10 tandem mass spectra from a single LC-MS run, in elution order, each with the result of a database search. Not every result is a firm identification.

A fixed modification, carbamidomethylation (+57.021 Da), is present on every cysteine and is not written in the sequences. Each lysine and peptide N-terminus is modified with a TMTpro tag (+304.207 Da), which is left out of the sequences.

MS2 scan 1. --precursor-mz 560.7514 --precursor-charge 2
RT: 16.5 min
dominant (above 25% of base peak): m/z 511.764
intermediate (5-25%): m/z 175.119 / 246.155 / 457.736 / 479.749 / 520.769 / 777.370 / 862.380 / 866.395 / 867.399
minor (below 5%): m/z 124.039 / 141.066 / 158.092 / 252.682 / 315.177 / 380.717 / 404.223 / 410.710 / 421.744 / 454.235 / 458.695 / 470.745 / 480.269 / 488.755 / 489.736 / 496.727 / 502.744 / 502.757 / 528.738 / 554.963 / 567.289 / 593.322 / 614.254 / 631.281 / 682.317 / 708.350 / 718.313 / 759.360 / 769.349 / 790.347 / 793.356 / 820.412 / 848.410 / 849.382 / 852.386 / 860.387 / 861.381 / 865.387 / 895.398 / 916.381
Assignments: 158.092: y1-NH3, 175.119: y1, 246.155: y2, 315.177: y3-H3PO4, 511.764: precursor-H3PO4^2, 593.322: b3, 631.281: y6-H3PO4, 708.350: b4, 777.370: b5-H3PO4, 848.410: b6-H3PO4
Sequence: SNSDS[Phospho]AR
Probability: 80%
Precursor neutral mass: 1119.488 Da

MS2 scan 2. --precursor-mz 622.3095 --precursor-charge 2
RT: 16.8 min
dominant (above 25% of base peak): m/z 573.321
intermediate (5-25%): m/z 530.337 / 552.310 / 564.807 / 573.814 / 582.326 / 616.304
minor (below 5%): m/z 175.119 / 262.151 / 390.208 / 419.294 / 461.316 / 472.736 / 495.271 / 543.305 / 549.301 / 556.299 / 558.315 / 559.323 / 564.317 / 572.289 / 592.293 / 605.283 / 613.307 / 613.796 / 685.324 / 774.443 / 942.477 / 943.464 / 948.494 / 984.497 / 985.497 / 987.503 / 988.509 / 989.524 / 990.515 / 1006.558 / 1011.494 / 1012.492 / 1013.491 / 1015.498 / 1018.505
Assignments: 175.119: y1, 262.151: y2, 390.208: y3, 461.316: b1, 530.337: b2-H3PO4, 573.321: precursor-H3PO4^2, 613.307: precursor-H2O^2, 613.796: precursor-NH3^2, 616.304: y5, 685.324: y6-H3PO4
Sequence: RS[Phospho]PEQSR
Probability: 80%
Precursor neutral mass: 1242.604 Da

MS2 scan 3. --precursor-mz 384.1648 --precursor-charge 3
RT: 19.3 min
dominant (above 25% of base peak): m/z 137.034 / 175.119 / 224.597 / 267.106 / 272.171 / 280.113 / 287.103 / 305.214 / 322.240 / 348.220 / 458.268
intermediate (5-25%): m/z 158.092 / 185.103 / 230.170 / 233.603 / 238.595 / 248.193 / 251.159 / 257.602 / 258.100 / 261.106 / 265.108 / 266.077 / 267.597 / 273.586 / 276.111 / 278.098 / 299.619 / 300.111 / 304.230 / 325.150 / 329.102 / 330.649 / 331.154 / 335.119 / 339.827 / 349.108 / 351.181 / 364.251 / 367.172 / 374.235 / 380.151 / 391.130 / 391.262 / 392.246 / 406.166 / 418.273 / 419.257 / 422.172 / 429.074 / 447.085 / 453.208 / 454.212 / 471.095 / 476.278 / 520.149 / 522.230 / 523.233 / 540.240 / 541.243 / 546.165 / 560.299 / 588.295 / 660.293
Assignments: no assignments
Sequence: no peptide assigned
Precursor neutral mass: 1149.473 Da

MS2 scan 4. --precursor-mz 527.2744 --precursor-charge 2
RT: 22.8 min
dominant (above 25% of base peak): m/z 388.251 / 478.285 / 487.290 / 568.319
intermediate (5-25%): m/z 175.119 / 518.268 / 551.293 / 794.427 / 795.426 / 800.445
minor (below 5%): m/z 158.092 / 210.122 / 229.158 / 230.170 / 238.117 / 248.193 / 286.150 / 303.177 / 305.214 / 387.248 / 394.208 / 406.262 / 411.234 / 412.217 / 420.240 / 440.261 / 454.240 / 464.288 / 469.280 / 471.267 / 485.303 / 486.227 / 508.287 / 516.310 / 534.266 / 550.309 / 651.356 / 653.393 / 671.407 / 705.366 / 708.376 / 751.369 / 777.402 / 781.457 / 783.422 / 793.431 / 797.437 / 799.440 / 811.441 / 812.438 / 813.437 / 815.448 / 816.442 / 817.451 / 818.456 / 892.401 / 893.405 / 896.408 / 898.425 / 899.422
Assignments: no assignments
Sequence: unknown
Precursor neutral mass: 1052.534 Da

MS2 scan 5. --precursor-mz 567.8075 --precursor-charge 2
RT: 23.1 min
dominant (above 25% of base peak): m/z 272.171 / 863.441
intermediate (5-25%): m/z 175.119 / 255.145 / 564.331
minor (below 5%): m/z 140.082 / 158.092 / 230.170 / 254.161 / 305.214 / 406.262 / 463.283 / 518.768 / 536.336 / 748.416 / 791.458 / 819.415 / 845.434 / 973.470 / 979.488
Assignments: 158.092: y1-NH3, 175.119: y1, 254.161: y2-H2O, 255.145: y2-NH3, 272.171: y2, 305.214: cleaved tag, 406.262: b1, 463.283: b2, 536.336: a3, 564.331: b3, 748.416: b5, 845.434: b6-H2O, 863.441: b6
Sequence: TGTPSDPR
Probability: 95%
Modified residues: only the fixed ones; Elemental formula: C41[13C]7H80N12[15N]2O17; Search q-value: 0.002; Protein match: Catenin delta-1 (CTNND1, O60716); Residues: 308-315; Precursor neutral mass: 1133.600 Da

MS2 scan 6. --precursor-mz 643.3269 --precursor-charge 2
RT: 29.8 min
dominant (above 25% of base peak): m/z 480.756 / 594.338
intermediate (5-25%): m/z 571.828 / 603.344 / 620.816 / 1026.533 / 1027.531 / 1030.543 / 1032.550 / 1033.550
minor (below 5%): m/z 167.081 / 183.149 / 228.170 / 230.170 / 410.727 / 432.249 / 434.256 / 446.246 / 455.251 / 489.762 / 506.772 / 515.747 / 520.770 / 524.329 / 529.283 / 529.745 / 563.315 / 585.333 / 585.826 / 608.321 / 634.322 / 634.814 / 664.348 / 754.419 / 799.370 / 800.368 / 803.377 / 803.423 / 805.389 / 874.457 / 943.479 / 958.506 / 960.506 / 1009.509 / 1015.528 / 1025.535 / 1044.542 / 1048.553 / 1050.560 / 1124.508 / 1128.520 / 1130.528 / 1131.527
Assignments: no assignments
Sequence: no confident match
Precursor neutral mass: 1284.639 Da

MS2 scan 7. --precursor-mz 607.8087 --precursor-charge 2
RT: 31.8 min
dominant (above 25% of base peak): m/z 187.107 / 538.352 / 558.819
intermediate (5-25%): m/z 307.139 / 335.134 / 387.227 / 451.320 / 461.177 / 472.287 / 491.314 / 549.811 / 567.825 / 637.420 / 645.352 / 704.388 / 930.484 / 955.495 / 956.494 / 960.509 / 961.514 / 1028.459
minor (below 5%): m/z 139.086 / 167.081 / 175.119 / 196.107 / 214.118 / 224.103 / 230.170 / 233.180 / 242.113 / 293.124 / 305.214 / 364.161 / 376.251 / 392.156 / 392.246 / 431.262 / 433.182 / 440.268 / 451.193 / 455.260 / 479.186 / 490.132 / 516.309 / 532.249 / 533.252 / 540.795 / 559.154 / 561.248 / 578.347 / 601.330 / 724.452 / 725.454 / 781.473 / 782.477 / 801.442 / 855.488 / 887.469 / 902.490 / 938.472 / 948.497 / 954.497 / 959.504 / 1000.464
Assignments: 175.119: y1, 305.214: cleaved tag, 376.251: b1, 455.260: y4-NH3, 472.287: y4, 516.309: b3-H3PO4, 558.819: precursor-H3PO4^2, 601.330: y5, 645.352: b4-H3PO4, 855.488: b6-H3PO4
Sequence: AAS[Phospho]EPLSR
Probability: 85%
Modified residues: phosphorylation on S3; Elemental formula: C42[13C]7H85N12[15N]2O19P; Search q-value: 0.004; Protein match: Oxysterol-binding protein 2 (OSBP2, Q969R2); Residues: 122-129; Precursor neutral mass: 1213.603 Da

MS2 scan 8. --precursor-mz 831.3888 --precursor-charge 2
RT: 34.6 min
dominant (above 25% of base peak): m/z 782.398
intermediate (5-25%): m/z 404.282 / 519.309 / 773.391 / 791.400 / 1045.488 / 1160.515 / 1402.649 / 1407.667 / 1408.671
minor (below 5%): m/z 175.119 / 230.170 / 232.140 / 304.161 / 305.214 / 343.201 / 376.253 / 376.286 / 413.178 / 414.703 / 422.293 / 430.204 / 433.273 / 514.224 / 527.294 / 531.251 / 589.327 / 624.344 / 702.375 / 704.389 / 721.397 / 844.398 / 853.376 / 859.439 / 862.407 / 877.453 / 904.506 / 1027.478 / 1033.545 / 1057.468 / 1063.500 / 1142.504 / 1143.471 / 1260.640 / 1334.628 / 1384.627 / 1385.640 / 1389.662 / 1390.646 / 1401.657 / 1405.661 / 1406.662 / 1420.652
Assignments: no assignments
Sequence: unassigned
Precursor neutral mass: 1660.763 Da

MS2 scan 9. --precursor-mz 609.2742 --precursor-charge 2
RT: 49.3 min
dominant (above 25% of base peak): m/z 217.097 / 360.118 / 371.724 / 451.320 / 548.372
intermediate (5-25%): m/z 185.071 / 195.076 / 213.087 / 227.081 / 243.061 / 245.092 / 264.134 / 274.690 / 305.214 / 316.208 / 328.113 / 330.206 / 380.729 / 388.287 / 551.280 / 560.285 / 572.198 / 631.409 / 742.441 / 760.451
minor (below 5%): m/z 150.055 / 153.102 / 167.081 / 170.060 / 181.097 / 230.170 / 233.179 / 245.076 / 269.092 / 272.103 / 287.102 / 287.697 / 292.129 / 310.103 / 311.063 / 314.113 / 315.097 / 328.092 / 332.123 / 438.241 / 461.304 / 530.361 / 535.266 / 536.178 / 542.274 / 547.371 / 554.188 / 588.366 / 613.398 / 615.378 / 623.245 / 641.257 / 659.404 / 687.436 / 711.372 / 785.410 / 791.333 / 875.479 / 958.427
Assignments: no assignments
Sequence: not identified
Precursor neutral mass: 1216.534 Da

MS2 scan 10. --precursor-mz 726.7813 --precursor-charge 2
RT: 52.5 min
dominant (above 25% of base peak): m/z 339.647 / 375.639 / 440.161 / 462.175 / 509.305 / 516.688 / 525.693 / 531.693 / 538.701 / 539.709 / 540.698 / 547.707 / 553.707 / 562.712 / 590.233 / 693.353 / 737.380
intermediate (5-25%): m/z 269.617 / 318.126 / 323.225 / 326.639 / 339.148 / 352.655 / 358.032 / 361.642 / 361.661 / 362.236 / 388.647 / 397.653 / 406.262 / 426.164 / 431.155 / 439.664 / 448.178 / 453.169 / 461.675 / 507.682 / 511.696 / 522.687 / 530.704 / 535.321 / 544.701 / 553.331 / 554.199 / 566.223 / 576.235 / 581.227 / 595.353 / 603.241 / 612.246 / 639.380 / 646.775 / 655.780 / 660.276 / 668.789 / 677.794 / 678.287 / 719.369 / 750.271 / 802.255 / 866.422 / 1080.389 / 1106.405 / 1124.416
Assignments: no assignments
Sequence: no peptide assigned
Precursor neutral mass: 1451.548 Da

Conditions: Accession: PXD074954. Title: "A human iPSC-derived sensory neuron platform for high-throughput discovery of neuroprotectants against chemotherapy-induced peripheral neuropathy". Organism: Homo sapiens. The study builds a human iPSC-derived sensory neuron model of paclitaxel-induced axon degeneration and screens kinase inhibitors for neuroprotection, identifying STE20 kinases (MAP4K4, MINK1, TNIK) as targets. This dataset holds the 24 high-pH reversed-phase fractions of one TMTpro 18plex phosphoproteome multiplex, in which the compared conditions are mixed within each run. Sample conditions: run type: fraction series; extract: Fe-NTA phosphopeptide enrichment; fraction: 7. For digestion, trypsin was used. Spectra from Orbitrap Ascend, fragmentation method HCD.